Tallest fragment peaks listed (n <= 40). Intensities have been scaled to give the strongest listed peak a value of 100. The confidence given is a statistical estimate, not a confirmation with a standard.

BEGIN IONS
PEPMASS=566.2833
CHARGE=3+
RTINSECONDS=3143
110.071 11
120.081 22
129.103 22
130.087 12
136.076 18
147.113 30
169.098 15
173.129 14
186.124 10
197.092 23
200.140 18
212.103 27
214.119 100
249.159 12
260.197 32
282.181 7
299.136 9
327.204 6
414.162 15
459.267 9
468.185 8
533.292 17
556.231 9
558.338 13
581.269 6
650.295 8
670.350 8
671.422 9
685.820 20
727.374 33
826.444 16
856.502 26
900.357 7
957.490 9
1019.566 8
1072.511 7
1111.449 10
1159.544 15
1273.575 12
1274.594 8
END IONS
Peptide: VNLPNSDMVGHTGDIK
How sure: 99%
Molecular formula: C71H117N21O25S
Theoretical neutral mass: 1695.8250 Da
Mass error: +1.8 ppm
Taxon: Solanum lycopersicum
Neutral mass: 1695.828 Da
Residues the ladder does not order: V1-N2, T12-D14
Fragment annotation: 147.113 y1, 260.197 y2, 533.292 y5, 670.350 y6, 727.374 y7, 826.444 y8, 957.490 y9, 1072.511 y10, 1159.544 y11, 1273.575 y12, 685.820 y13++, 214.119 b2, 327.204 b3, 129.103 y1-H2O, 130.087 y1-NH3, 197.092 b2-NH3, 186.124 a2, 212.103 int. PN, 299.136 int. PNS, 414.162 int. PNSD, 110.071 imm H

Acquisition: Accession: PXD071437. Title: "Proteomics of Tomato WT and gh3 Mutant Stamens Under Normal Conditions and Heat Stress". This one is from Solanum lycopersicum. Digested with trypsin. Spectra from Q Exactive.